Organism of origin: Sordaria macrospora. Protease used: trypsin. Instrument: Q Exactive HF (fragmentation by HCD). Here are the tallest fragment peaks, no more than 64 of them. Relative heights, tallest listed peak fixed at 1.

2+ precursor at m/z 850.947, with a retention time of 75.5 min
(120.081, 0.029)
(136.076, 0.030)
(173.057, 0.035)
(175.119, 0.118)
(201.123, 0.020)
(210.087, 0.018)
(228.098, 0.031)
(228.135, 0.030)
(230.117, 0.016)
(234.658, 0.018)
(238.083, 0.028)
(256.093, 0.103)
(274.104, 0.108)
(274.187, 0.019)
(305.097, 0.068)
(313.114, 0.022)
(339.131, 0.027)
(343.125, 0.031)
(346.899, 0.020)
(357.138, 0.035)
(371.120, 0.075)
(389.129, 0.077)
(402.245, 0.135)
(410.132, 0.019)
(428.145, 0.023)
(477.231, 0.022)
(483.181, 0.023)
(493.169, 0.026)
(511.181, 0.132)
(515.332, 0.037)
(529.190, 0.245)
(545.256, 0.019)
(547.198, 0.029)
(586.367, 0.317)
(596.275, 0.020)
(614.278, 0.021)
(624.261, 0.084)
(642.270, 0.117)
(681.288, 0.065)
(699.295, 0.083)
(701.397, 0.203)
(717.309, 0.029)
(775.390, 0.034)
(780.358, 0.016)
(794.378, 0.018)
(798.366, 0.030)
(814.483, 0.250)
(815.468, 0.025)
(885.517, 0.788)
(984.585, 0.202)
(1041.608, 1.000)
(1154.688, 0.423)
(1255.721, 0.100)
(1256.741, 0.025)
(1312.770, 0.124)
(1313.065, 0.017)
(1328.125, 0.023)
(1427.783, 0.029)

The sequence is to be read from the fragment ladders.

The precursor has m/z 850.947 and charge 2+, which gives a neutral mass of 1699.879 Da.

Reading the y ions from the C-terminus, with water plus a proton (19.018) as the start:
y1 175.119: +156.101 = R
y2 274.187: +99.068 = V
y(n) 402.245: +128.058 = perhaps Q, or A + G (order unknown)
y(n) 515.332: +113.087 = L/I
y(n) 586.367: +71.035 = A
y(n) 701.397: +115.030 = D
y(n) 814.483: +113.086 = L/I
y(n) 885.517: +71.034 = A
y(n) 984.585: +99.068 = V
y(n) 1041.608: +57.023 = G
y(n) 1154.688: +113.080 = L/I
y(n) 1255.721: +101.033 = T
y(n) 1427.783: +172.062 = perhaps D + G (order unknown)
Step from the final y ion to the whole peptide (MH+): 273.10 = perhaps C(+57.02) + L/I, or S + W (order unknown)

b-ion series, N-terminus onward, starting at 1.007 (a proton):
b2 173.057: +172.050 = perhaps D + G (order unknown)
b3 274.104: +101.047 = T
b4 389.129: +115.025 = D
b6 547.198: +158.069 = perhaps A + S, or G + T (order unknown)
b8 717.309: +170.111 = perhaps A + V, or G + L/I (order unknown)

From b 389.129, y 1255.721 and the neutral mass: 57.04 = G

Partial sequence: {172.050}TDGTLGVALDAL{128.058}VR. L is written for L/I.

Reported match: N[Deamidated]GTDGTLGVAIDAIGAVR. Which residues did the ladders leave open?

172.050 = N[Deamidated]G (calculated 172.048)
128.058 = GA (calculated 128.059)
Whole peptide: calculated 1699.874 Da, measured 1699.879.

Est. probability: 99%
Annotation: {"173.057": "b2", "175.119": "y1", "228.135": "int GVA", "256.093": "b3-H2O", "274.104": "b3", "274.187": "y2", "371.120": "b4-H2O", "389.129": "b4", "402.245": "y4", "428.145": "b5-H2O", "515.332": "y5", "529.190": "b6-H2O", "547.198": "b6", "586.367": "y6", "642.270": "b7-H2O", "699.295": "b8-H2O", "701.397": "y7", "717.309": "b8", "798.366": "b9-H2O", "814.483": "y8", "885.517": "y9", "984.585": "y10", "1041.608": "y11", "1154.688": "y12", "1255.721": "y13", "1312.770": "y14", "1427.783": "y15"}